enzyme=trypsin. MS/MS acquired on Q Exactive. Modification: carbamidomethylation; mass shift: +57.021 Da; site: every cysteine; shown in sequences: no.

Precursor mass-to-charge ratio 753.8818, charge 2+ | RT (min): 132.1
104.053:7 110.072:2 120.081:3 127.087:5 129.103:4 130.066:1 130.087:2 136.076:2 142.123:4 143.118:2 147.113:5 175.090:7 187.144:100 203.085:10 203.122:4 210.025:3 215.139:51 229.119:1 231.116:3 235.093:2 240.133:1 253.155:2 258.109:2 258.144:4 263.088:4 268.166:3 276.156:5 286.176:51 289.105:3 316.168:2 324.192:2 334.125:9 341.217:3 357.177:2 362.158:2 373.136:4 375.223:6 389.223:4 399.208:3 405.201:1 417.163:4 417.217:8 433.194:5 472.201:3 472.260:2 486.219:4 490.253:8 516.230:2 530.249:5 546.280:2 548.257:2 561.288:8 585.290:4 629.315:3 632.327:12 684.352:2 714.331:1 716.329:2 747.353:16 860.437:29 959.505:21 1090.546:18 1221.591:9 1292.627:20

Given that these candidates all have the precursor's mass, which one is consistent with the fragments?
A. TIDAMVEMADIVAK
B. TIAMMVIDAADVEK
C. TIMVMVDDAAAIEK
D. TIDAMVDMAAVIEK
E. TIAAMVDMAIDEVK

B, peptide TIAMMVIDAADVEK. Matches among the b and y ions: 3 for A, 16 for B, 4 for C, 4 for D and 7 for E.

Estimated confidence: almost certain
Matched peaks: 147.113 is y1 +K | 276.156 is y2 +E | 375.223 is y3 +V | 490.253 is y4 +D | 561.288 is y5 +A | 632.327 is y6 +A | 747.353 is y7 +D | 860.437 is y8 +I | 959.505 is y9 +V | 1090.546 is y10 +M | 1221.591 is y11 +M | 1292.627 is y12 +A | 215.139 is b2 +TI | 286.176 is b3 +A | 417.217 is b4 +M | 548.257 is b5 +M | 129.103 is y1-18 | 130.087 is y1-17 | 258.144 is y2-18 | 268.166 is b3-18 | 399.208 is b4-18 | 530.249 is b5-18 | 629.315 is b6-18 | 187.144 is a2 | 389.223 is a4 | 175.090 is int(AM-28) | 203.085 is int(AM) | 203.122 is int(MV-28) | 229.119 is int(ID) | 231.116 is int(MV) | 235.093 is int(MM-28) | 258.109 is int(DAA) | 263.088 is int(MM) | 316.168 is int(IAM) | 334.125 is int(AMM) | 357.177 is int(AADV) | 362.158 is int(MMV) | 373.136 is int(DAAD) | 433.194 is int(AMMV) | 104.053 is imm. M